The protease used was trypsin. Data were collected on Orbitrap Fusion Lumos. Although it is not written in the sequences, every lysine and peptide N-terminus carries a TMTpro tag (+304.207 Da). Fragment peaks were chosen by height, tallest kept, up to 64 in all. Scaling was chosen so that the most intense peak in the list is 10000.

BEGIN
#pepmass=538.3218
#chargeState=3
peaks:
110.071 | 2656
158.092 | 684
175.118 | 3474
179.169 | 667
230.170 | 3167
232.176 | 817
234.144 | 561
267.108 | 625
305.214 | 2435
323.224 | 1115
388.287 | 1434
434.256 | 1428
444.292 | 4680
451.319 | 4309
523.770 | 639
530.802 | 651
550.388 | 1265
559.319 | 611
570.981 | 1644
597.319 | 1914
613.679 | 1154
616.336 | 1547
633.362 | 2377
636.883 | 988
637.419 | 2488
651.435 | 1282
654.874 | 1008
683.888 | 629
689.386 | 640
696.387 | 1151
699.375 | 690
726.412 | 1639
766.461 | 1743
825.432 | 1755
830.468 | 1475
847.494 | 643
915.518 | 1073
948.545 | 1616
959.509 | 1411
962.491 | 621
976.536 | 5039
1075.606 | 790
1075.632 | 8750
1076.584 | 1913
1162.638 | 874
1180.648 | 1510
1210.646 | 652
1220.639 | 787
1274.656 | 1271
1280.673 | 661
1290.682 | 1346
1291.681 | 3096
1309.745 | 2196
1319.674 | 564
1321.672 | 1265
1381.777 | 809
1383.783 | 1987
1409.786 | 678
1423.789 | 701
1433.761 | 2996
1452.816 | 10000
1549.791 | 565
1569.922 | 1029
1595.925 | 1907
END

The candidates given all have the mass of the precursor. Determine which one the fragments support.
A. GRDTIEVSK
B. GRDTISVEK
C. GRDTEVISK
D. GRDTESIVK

A: GRDTIEVSK. In terms of matched b and y ions, the counts are 8 for A, 5 for B, 5 for C and 4 for D.

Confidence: secure, 98%
Fragment assignments:
  976.536 b6
  451.319 y1
  637.419 y3
  305.214 cleaved tag
  633.362 b3
  766.461 y4
  948.545 a6
  616.336 b3-17
  830.468 b5-17
  959.509 b6-17
  1162.638 b8
  1075.606 b7
  847.494 b5